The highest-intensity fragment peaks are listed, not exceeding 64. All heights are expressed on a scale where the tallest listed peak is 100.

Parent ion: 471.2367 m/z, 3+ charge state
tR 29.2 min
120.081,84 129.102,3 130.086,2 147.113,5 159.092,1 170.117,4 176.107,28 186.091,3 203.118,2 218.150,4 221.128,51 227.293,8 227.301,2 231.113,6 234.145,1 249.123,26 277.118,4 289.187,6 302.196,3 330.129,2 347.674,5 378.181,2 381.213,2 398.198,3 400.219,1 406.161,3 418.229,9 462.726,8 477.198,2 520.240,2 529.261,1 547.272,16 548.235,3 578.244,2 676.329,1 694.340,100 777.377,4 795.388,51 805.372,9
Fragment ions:
- 120.081: Imm-F
- 129.102: y1-18
- 130.086: y1-17
- 147.113: y1
- 234.145: y2
- 381.213: y3
- 398.198: y7-18^2
- 520.240: y9-17^2
Best hit: QRAQDGDFIFSK (0.90)
Mods: none
Molecular formula: C62H94N18O20
Calculated monoisotopic mass: 1410.6892 Da
Bond coverage: 3 of 11
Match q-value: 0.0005
Apparently also in the isolation window: FTFEEAAK (2+), giving y2 218.150, b2 249.123, y3 289.187, y4 418.229, y5 547.272, y6 694.340, y7 795.388

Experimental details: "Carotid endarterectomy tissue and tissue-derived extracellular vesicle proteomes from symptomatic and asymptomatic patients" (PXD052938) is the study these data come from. Derived from Homo sapiens. Proteins were subjected to digestion with trypsin. Acquisition details: instrument Orbitrap Exploris 480, fragmentation HCD.